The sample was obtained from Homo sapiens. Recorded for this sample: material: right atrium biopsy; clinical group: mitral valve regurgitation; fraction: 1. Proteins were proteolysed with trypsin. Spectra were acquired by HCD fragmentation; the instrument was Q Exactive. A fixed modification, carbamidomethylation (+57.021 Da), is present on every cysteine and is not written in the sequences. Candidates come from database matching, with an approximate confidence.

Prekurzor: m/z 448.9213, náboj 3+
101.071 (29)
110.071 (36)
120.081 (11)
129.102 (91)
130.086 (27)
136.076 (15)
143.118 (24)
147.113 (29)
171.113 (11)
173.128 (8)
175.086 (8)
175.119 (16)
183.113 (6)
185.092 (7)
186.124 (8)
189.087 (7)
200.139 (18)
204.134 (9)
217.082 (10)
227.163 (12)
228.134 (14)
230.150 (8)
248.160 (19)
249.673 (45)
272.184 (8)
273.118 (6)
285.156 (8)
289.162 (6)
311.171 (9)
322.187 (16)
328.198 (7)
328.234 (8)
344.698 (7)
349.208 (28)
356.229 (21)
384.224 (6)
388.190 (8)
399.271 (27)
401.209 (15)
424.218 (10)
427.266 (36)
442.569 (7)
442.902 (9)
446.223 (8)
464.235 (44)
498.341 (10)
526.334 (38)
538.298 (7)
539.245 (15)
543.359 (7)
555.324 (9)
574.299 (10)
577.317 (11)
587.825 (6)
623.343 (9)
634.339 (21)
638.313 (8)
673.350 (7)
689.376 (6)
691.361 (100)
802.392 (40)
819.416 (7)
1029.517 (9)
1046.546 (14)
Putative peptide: VAKGAVQGGLDTTK
Chance of being right: 99%
Monoisotopic mass: 1343.7409 Da
Matched intensity: 71%
Bond coverage: 13 of 13
From protein: Perilipin-4 (PLIN4, Q96Q06)
Taxon: Homo sapiens
Precursor neutral mass: 1343.742 Da
Residues the ladder does not order: none
Peak identities:
| m/z | ion |
|---|---|
| 101.071 | immonium Q |
| 129.102 | y_1-H2O |
| 130.086 | y_1-NH3 |
| 143.118 | a_2 |
| 147.113 | y_1 |
| 171.113 | b_2 |
| 186.124 | internal KG |
| 189.087 | internal DT-CO |
| 200.139 | internal AK |
| 217.082 | internal DT |
| 228.134 | internal VQ |
| 230.150 | y_2-H2O |
| 248.160 | y_2 |
| 285.156 | internal VQG |
| 289.162 | y_5^2+ |
| 328.198 | internal AKGA |
| 328.234 | a_4 |
| 349.208 | y_3 |
| 356.229 | b_4 |
| 399.271 | a_5 |
| 401.209 | y_8-H2O^2+ |
| 427.266 | b_5 |
| 446.223 | y_4-H2O |
| 464.235 | y_4 |
| 498.341 | a_6 |
| 526.334 | b_6 |
| 577.317 | y_5 |
| 587.825 | y_12^2+ |
| 623.343 | y_13^2+ |
| 634.339 | y_6 |
| 673.350 | y_7-H2O |
| 691.361 | y_7 |
| 802.392 | y_8-NH3 |
| 819.416 | y_8 |
| 1029.517 | y_11-NH3 |
| 1046.546 | y_11 |